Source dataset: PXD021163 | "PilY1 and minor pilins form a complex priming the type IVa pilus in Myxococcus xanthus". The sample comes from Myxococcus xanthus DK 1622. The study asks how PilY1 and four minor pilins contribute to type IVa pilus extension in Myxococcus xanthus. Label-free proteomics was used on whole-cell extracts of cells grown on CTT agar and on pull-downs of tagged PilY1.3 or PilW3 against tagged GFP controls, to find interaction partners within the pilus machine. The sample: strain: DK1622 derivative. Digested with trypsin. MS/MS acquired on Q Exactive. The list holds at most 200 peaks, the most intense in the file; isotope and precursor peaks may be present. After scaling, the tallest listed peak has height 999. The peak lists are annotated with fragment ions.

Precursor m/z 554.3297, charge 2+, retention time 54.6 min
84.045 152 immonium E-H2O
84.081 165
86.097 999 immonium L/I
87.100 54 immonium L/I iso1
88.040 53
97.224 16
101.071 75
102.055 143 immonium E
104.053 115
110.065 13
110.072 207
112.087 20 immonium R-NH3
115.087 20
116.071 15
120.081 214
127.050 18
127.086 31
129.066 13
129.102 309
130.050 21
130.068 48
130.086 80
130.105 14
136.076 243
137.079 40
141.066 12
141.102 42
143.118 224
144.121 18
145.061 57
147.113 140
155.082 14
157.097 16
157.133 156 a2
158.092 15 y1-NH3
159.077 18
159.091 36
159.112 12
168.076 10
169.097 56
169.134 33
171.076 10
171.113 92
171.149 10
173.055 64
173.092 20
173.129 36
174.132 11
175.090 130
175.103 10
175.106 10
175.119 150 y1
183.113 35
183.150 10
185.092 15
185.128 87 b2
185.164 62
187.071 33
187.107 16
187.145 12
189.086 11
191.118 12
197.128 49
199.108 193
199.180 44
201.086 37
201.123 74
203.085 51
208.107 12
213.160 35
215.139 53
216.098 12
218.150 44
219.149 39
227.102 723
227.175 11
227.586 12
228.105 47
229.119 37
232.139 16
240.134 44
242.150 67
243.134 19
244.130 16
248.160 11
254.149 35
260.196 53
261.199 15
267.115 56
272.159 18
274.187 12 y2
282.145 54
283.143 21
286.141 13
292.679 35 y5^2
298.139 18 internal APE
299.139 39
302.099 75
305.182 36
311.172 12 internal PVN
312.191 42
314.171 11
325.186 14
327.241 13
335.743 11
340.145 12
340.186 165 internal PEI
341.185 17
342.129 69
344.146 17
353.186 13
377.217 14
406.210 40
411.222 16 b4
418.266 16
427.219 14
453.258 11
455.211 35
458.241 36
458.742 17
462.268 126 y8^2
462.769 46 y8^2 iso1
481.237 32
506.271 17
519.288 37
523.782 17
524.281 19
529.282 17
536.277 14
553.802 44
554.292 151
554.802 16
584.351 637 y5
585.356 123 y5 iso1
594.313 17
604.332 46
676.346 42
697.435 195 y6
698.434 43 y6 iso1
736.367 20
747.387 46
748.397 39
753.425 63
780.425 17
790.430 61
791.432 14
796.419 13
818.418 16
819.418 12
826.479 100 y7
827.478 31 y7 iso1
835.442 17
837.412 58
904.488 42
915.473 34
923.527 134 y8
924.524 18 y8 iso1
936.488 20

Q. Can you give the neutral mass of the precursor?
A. 1106.645 Da. Working: subtract the proton mass 1.00728 from the m/z, then multiply by 2.

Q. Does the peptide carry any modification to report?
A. The answer is no.

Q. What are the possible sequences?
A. LAPEIPVNVR (confidence 99%)